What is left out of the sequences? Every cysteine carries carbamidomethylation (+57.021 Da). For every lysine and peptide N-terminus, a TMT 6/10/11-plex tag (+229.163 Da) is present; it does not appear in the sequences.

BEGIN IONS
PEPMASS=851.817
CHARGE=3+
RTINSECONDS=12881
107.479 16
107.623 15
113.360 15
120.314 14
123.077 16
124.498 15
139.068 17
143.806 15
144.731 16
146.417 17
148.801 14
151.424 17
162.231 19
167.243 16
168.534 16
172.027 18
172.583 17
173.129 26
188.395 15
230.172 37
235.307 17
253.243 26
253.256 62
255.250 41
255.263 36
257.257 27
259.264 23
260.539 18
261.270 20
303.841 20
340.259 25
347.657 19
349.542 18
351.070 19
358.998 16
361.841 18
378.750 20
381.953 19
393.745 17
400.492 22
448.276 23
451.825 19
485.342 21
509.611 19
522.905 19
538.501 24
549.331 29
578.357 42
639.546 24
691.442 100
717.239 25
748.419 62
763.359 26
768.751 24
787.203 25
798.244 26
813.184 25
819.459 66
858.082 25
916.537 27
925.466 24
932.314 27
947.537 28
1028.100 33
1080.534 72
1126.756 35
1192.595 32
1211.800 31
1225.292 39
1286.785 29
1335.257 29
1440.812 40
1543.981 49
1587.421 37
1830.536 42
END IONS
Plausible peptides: {"FATQAACTILTVDQIIMAK": "highly likely, 90%"}
Modified residues: only the fixed ones
Molecular formula: C108[13C]8H195N25[15N]2O32S2
Theoretical neutral mass: 2552.4112 Da
Matched intensity: 21%
Bond coverage: 7 of 18
From protein: T-complex protein 1 subunit theta (MGAL_10B079740, A0A8B6CDY5)
Taxon: Mytilus galloprovincialis
Measured neutral mass: 2552.429 Da
Assignments: 578.357 y3 +MAK | 691.442 y4 +I | 448.276 b2 +FA | 549.331 b3 +T | 748.419 b5 +QA | 819.459 b6 +A | 1080.534 b8 +CT | 230.172 whole tag

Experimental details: The material is from Mytilus galloprovincialis. Conditions of this sample: material: oocytes; multiplexed conditions: seawater control, DMSO 1.5 M, ethylene glycol 1.5 M, each cryoprotectant with flash freezing or monitored slow freezing; fraction: 8. Enzyme: trypsin. MS instrument: LTQ Orbitrap Elite.